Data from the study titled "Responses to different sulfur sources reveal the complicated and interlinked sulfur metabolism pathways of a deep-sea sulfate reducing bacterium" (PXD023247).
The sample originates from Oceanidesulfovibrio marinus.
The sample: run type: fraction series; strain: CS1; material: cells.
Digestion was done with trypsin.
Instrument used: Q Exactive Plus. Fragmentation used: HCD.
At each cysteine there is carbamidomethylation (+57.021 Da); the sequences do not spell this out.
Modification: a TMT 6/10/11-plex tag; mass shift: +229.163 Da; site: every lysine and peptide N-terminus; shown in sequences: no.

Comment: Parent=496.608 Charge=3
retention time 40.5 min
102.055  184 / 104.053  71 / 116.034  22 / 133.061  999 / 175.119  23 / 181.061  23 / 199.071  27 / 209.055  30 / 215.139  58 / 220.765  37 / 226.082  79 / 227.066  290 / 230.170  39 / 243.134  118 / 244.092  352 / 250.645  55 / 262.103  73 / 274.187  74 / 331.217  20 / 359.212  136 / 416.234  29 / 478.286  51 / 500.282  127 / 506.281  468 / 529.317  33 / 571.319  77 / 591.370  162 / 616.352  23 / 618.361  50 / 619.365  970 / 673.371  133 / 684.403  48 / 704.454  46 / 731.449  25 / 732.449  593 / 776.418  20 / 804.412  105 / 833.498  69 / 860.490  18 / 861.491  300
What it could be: {"DALSGMLAPEVR": "fairly confident, 90%"}
PTMs: only the fixed ones
Molecular formula: C61[13C]4H111N16[15N]O20S
Intensity explained: 17%
Cleavages seen: 9 of 11
Source protein: Translation initiation factor IF-2 (infB, A0A6P1ZGM7)
Protein positions: 866-877
Protein's organism: Oceanidesulfovibrio marinus
Stretches of unproven order: D1-A2, P9-E10
Assignments: Imm-E = 102.055, Imm-M = 104.053, y1 = 175.119, intact tag = 230.170, y4++ = 250.645, y2 = 274.187, b2 = 416.234, y4 = 500.282, b3 = 529.317, y5 = 571.319, b4 = 616.352, b5 = 673.371, y6 = 684.403, a6 = 776.418, b6 = 804.412